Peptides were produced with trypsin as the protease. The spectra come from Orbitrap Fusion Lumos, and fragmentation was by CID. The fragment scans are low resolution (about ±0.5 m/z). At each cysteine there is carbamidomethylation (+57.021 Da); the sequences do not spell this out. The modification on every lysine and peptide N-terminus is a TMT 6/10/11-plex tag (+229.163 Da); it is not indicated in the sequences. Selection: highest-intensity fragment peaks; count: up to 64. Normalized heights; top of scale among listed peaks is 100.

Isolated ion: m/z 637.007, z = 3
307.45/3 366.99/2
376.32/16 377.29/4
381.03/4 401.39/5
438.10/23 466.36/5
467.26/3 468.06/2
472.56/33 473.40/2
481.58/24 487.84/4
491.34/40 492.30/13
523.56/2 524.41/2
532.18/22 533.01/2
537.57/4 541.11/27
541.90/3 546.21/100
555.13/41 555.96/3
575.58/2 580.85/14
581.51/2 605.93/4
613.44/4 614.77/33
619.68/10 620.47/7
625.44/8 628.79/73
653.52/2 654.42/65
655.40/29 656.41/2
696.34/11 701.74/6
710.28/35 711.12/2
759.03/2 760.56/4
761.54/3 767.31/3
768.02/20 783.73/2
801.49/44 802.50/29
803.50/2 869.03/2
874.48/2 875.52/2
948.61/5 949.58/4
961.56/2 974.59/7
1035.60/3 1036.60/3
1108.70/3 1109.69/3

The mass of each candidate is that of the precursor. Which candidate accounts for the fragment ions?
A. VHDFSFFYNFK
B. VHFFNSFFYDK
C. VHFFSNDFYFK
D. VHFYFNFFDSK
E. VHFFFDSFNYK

B fits best.

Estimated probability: 99%
Peak labels:
376.32  y1
491.34  y2
654.42  y3
801.49  y4
401.39  y4²⁺
948.61  y5
1035.60  y6
466.36  b2
613.44  b3
760.56  b4
874.48  b5
438.10  b5²⁺
961.56  b6
481.58  b6²⁺
1108.70  b7
555.13  b7²⁺
628.79  b8²⁺
710.28  b9²⁺
472.56  b6-H2O²⁺
377.29  y1 M+1
492.30  y2 M+1
655.40  y3 M+1
802.50  y4 M+1